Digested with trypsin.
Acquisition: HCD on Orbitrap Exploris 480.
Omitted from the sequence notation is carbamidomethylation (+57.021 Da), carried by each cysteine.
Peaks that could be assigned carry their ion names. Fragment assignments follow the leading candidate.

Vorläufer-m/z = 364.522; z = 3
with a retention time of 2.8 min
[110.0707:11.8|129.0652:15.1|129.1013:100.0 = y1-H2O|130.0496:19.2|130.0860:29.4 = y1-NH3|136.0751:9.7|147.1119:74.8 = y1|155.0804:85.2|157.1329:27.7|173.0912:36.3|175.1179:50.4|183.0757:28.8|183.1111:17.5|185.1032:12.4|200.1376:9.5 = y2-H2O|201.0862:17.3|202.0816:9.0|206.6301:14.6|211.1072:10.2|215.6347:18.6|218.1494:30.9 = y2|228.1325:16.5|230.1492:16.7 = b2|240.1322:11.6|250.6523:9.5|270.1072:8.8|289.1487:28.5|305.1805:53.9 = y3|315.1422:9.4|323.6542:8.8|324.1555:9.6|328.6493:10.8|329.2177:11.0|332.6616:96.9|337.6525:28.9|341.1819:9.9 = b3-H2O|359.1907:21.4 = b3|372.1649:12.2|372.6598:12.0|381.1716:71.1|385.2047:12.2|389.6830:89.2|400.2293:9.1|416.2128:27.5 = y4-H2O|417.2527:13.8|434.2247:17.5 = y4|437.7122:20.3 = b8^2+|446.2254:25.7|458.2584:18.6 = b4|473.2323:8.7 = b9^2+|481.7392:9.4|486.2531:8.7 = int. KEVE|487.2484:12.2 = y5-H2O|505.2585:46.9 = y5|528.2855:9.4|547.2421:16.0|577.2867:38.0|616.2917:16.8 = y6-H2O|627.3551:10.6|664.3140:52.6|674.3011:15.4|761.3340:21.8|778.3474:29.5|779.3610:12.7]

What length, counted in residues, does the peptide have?
Residues: 10.

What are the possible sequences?
  TKEVEAESAK: confident

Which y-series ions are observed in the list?
y1, y2, y3, y4 and y5.

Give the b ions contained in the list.
b2, b3, b4, b8 and b9.

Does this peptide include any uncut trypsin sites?
n = 1; after K2.